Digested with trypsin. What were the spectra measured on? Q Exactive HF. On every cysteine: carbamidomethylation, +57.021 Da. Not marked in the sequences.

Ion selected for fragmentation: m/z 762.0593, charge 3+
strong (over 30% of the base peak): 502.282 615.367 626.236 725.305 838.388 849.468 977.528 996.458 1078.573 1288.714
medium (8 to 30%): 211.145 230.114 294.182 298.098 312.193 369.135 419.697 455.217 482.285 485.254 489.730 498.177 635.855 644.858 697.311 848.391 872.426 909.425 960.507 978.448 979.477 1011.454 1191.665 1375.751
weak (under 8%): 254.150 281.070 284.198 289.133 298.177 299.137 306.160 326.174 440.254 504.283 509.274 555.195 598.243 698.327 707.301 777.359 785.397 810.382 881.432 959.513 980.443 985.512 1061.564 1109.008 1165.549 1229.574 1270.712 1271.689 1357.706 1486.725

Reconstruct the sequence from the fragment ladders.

The precursor sits at m/z 762.0593 with charge 3+, so the neutral mass is 2283.156 Da.

We read the y series from the C-terminus, starting from water plus a proton (19.018):
y2 306.160: +287.142 = perhaps M + R, or T + W (order unknown)
y4 502.282: +196.122 = perhaps P + V (order unknown)
y5 615.367: +113.085 = L/I
y7 849.468: +234.101 = perhaps A + Y, or F + S, or H + P (order unknown)
y8 977.528: +128.060 = Q
y9 1078.573: +101.045 = T
y10 1191.665: +113.092 = L/I
y11 1288.714: +97.049 = P
y12 1375.751: +87.037 = S
What remains between the final y ion and the whole peptide (MH+)? 908.41 = unidentified residues

Starting from a proton (1.007), the b series reads from the N-terminus:
b2 298.098: +297.091 = perhaps C(+57.02) + H (order unknown)
b3 369.135: +71.037 = A
b4 498.177: +129.042 = E
b5 555.195: +57.018 = G
b6 626.236: +71.041 = A
b7 725.305: +99.069 = V
b8 838.388: +113.083 = L/I
b9 909.425: +71.037 = A
b10 996.458: +87.033 = S

Sequence with mass gaps: {297.091}AEGAVLASPLTQ{234.101}L{196.122}{287.142}. Read L as L or I.

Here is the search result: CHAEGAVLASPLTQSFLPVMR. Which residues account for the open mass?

297.091: C(+57.02)H, 297.090 by calculation
234.101: SF, 234.100 by calculation
196.122: PV, 196.121 by calculation
287.142: MR, 287.142 by calculation
Its calculated mass is 2283.150 Da, and the precursor gives 2283.156.

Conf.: 99%
Matched peaks: 725.31 is b7, 502.28 is y4, 849.47 is y7, 1078.57 is y9, 977.53 is y8, 626.24 is b6, 838.39 is b8, 1288.71 is y11, 615.37 is y5, 996.46 is b10, 909.43 is b9, 978.45 is b10-H2O, 298.10 is b2, 369.14 is b3, 211.15 is int PL, 1191.67 is y10, 294.18 is int PLT-H2O, 312.19 is int PLT, 960.51 is y8-NH3, 697.31 is a7, 498.18 is b4, 485.25 is y4-NH3, 419.70 is b8 2+, 1375.75 is y12, 230.11 is int TQ, 455.22 is b9 2+, 489.73 is b10-H2O 2+, 635.86 is y11-H2O 2+, 644.86 is y11 2+, 598.24 is a6, 440.25 is int PLTQ, 284.20 is int AVL, 959.51 is y8-H2O, 306.16 is y2, 555.20 is b5, 289.13 is y2-NH3, 707.30 is b7-H2O, 1271.69 is y11-NH3, 298.18 is int SPL, 881.43 is a9